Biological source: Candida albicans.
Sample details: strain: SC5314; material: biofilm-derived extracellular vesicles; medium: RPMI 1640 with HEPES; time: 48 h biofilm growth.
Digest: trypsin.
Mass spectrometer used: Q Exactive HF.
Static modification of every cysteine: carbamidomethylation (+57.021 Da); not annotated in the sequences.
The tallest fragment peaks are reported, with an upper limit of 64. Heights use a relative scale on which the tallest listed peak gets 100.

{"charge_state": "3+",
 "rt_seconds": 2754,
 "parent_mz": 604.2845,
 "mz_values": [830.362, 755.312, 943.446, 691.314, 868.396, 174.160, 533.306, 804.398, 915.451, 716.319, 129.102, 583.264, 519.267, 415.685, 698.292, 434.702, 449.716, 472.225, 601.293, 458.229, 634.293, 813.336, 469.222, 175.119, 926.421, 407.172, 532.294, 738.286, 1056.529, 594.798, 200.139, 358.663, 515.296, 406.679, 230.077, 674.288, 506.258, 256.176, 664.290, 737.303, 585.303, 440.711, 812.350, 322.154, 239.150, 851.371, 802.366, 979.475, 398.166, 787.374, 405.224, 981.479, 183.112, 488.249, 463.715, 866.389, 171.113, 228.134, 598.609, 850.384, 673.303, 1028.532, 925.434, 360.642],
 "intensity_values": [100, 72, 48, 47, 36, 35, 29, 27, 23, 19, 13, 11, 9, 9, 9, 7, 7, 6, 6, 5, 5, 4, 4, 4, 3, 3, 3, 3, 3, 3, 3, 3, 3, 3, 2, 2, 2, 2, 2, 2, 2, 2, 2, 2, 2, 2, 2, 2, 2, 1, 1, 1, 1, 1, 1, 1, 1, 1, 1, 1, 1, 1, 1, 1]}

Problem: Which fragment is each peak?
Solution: {"b(7)": 830.36, "y(6)": 755.31, "b(8)": 943.45, "y(6)-CH4SO": 691.31, "y(7)": 868.40, "y(7)-CH4SO": 804.40, "a(8)": 915.45, "b(6)": 716.32, "y(4)": 583.26, "y(4)-CH4SO": 519.27, "b(7)++": 415.69, "y(5)": 698.29, "y(7)++": 434.70, "b(8)++": 472.23, "b(5)": 601.29, "y(5)-CH4SO": 634.29, "b(7)-NH3": 813.34, "y(3)": 469.22, "y(1)": 175.12, "b(8)-NH3": 926.42, "b(7)-NH3++": 407.17, "y(6)-NH3": 738.29, "b(9)": 1056.53, "NI-CO internal": 200.14, "b(6)++": 358.66, "b(7)-H2O++": 406.68, "DN internal": 230.08, "b(2)": 256.18, "y(6)-H2O": 737.30, "b(7)-H2O": 812.35, "y(2)": 322.15, "b(2)-NH3": 239.15, "y(7)-NH3": 851.37, "a(7)": 802.37, "y(3)-CH4SO": 405.22, "y(8)": 981.48, "b(8)-NH3++": 463.72, "LG internal": 171.11, "NI internal": 228.13, "prec-NH3+++": 598.61, "y(7)-H2O": 850.38, "a(9)": 1028.53, "b(8)-H2O": 925.43}

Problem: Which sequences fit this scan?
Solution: VRESEDNILGDNFM[Oxidation]R
Confidence: near certain, 99%

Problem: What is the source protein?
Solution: Secreted aspartic protease 4 (SAP4, Q5A8N2), residues 373 to 387 (other genes whose proteins hold it: 1).

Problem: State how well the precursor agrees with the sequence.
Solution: The theoretical m/z is 604.2845, which gives an error of +0.1 ppm.